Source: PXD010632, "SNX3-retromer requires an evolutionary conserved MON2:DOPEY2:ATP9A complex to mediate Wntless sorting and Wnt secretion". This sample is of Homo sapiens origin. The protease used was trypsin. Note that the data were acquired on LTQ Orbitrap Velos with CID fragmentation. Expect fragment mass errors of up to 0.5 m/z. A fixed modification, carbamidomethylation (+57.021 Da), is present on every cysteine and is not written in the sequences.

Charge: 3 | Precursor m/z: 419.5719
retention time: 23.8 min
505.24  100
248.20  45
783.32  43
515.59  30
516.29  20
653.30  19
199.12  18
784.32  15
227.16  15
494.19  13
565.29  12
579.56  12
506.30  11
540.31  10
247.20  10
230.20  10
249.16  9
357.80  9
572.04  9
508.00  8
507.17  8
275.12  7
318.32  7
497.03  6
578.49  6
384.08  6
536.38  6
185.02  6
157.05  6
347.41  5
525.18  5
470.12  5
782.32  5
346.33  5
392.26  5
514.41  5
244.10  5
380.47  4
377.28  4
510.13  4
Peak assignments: 199.12 a2, 227.16 b2, 230.20 y2-H2O, 248.20 y2, 470.12 b4, 505.24 b8++, 515.59 y8++
Leading candidate: LINEYK[Label:2H(4)]EDPK[Label:2H(4)]
Est. probability: 55%
Also possible: another sequence or form (confidence 45%)